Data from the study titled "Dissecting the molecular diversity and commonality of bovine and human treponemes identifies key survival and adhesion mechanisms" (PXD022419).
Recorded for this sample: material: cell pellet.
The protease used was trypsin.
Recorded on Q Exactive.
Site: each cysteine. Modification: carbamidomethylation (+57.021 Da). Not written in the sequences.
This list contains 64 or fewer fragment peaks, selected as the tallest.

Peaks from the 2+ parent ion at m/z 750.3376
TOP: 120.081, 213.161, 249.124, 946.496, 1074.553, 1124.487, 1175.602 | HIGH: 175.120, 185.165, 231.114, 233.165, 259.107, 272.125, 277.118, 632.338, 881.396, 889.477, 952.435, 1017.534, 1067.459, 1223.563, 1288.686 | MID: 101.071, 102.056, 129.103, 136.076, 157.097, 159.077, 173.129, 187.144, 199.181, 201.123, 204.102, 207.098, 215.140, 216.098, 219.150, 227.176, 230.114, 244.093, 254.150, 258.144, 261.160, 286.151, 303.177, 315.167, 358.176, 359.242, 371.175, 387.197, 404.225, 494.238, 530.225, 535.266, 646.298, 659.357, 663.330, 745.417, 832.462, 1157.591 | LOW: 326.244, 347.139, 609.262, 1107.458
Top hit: EFVGDAMSQMTQR (99%)
Monoisotopic mass: 1498.6544 Da
Precursor error: +4.1 ppm
Matched intensity: 48%
Bond coverage: 10 of 12
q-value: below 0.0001
Protein: Elongation factor G (fusA, A0AA87NUB7)
Location: 617-629
Residues whose order the peaks leave open: E1-F2, M7-S8
What each peak is:
101.071,immonium Q
102.056,a1
120.081,immonium F
129.103,internal-VG-CO
157.097,internal-VG
175.120,y1
216.098,internal-SQ
230.114,internal-TQ
244.093,internal-GDA
249.124,a2
259.107,b2-H2O
272.125,internal-VGD
277.118,b2
286.151,y2-NH3
303.177,y2
347.139,internal-MSQ
358.176,b3-H2O
387.197,y3-NH3
404.225,y3
530.225,b5-H2O
535.266,y4
646.298,y5-NH3
663.330,y5
881.396,y7
952.435,y8
1067.459,y9
1107.458,y10-NH3
1124.487,y10
1223.563,y11
Probably co-isolated: VLITGAGGSIGSELAR, 2+, precursor 750.93. Ions: b2 213.161, b3 326.244, y3 359.242, y6 632.338, y7 745.417, y9 889.477, y10 946.496, y11 1017.534, y12 1074.553, y13 1175.602, y14 1288.686